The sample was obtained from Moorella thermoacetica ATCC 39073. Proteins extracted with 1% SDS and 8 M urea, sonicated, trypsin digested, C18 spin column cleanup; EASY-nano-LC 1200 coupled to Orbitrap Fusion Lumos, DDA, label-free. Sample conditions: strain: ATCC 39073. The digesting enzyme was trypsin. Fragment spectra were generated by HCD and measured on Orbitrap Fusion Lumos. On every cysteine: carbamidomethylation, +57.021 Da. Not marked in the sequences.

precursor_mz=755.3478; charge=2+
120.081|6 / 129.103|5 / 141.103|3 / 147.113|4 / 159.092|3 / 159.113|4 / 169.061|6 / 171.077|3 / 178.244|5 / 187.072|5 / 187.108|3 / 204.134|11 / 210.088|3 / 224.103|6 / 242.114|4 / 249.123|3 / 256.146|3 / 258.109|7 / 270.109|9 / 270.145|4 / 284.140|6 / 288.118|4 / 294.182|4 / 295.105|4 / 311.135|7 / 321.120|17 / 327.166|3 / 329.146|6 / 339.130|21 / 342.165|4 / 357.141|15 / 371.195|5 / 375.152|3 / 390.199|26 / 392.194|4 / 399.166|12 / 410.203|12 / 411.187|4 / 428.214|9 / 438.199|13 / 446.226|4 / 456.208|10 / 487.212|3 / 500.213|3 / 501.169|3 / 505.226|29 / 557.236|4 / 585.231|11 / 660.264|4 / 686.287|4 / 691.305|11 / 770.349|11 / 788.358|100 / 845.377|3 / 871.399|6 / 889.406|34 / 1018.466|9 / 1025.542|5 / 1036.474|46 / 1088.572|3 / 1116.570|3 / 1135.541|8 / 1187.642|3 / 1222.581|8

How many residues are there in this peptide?
14 amino acid residues.

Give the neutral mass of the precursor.
The value is 1508.681 Da, the product of (m/z − 1.00728) and 2.

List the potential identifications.
* EGTSVFTPWDGEGK, probability 99%

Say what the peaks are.
120.081 (F immonium); 129.103 (y1-H2O); 147.113 (y1); 159.092 (W immonium); 169.061 (b2-H2O); 187.072 (b2); 187.108 (y2-NH3); 204.134 (y2); 249.123 (internal FT); 256.146 (internal PW-CO); 270.109 (b3-H2O); 284.140 (internal PW); 288.118 (b3); 357.141 (b4-H2O); 375.152 (b4); 390.199 (y4); 399.166 (internal PWD); 456.208 (b5-H2O); 487.212 (y5-H2O); 500.213 (internal TPWD); 505.226 (y5); 585.231 (internal PWDGE); 691.305 (y6); 770.349 (y7-H2O); 788.358 (y7); 871.399 (y8-H2O); 889.406 (y8); 1018.466 (y9-H2O); 1036.474 (y9); 1135.541 (y10); 1222.581 (y11)

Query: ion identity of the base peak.
The peak at m/z 788.358 is the ion y7, which here means the last 7 residues (PWDGEGK), charge 1+.